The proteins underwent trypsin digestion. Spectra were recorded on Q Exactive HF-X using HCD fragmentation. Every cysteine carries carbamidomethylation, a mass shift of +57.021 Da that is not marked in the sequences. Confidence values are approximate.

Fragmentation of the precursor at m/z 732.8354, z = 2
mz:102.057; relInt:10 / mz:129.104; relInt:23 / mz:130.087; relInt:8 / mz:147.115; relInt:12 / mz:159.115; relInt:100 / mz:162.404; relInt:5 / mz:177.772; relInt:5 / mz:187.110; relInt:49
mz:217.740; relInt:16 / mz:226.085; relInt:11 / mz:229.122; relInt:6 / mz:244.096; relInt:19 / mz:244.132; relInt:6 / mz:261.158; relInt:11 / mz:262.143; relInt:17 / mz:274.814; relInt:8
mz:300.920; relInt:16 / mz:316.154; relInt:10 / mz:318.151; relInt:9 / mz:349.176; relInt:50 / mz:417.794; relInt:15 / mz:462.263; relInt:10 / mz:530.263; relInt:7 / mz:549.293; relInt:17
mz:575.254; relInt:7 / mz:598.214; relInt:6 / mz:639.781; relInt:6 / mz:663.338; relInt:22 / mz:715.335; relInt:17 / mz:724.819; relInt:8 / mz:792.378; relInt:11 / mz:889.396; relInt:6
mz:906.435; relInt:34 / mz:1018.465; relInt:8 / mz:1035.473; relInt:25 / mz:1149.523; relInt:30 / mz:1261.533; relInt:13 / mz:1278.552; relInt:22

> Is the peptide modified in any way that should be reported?
No modification to report.

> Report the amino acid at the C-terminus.
Lysine, written K.

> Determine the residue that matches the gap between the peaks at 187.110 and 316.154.
Peak-to-peak difference 129.044; matches glutamate (E), residue mass 129.043.

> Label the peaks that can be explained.
147.12: y(1) +K, 262.14: y(2) +D, 349.18: y(3) +S, 462.26: y(4) +I, 549.29: y(5) +S, 663.34: y(6) +N, 792.38: y(7) +E, 906.44: y(8) +N, 1035.47: y(9) +E, 1149.52: y(10) +N, 575.25: y(10)²⁺, 1278.55: y(11) +E, 639.78: y(11)²⁺, 187.11: b(2) +SV, 316.15: b(3) +E, 129.10: y(1)-H2O, 130.09: y(1)-NH3, 244.13: y(2)-H2O, 889.40: y(8)-NH3, 1261.53: y(11)-NH3, 159.12: a(2), 226.09: int. EN-H2O, 229.12: int. VE, 244.10: int. EN, 102.06: imm. E

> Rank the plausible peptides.
#1 SVENENENSISDK (high, 99%)

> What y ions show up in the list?
y1, y2, y3, y4, y5, y6, y7, y8, y9, y10 and y11.